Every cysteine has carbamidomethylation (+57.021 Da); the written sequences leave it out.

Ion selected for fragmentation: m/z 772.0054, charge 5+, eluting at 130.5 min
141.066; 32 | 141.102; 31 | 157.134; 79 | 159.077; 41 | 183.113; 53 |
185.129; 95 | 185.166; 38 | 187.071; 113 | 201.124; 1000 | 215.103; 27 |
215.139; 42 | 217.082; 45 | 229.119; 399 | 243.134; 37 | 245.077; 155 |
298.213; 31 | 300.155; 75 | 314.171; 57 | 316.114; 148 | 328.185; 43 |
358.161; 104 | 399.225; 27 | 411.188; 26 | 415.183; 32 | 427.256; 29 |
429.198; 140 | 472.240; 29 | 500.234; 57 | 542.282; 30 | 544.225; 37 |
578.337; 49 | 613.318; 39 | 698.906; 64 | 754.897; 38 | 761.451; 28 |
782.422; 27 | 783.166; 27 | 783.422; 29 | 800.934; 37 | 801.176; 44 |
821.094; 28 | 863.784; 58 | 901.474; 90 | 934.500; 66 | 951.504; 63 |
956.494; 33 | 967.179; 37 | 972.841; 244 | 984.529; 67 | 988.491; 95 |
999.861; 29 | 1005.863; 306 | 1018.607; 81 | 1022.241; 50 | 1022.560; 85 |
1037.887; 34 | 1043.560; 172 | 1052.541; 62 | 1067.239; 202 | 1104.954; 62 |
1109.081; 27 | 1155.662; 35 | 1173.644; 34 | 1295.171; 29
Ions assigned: y9 (1018.61), y10 +H (1155.66), y10^2 (578.34), y12^2 +LQ (698.91), y17^2 (988.49), y18^2 +K (1052.54), y19^2 +L (1109.08), y20^3 +K (782.42), y22^2 +ED (1295.17), y22^3 (863.78), y23^3 +I (901.47), y24^3 +V (934.50), y25^3 +D (972.84), y26^3 +V (1005.86), y27^3 +L (1043.56), y28^3 +A (1067.24), b2 +DL (229.12), b3 +A (300.16), b4 +D (415.18), b5 +E (544.23), y3-17 (328.19), y17-64^2 (956.49), a2 (201.12), int LA-28 (157.13), int AD-28 (159.08), int LA (185.13), int AD (187.07), int VD (215.10), int EL-28 (215.14), int DE-28 (217.08), int EL (243.13), int DE (245.08), int LAL (298.21), int ELA (314.17), int ADE (316.11), int DEL (358.16), int ALVD (399.23), int ELAL (427.26), int LADE (429.20)
Shortlist:
* DLADELALVDVIEDKLKGEM(ox)MDLQHGSLFLRTPK: 0.50
* DLADELALVDVIEDKLKGEMM(ox)DLQHGSLFLRTPK: 0.45
Species: Homo sapiens

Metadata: The sample was taken from Homo sapiens. Experimental condition: strain: HEK293; material: cells; fraction: 14. Digestion of the proteins employed trypsin. Fragmentation type: HCD.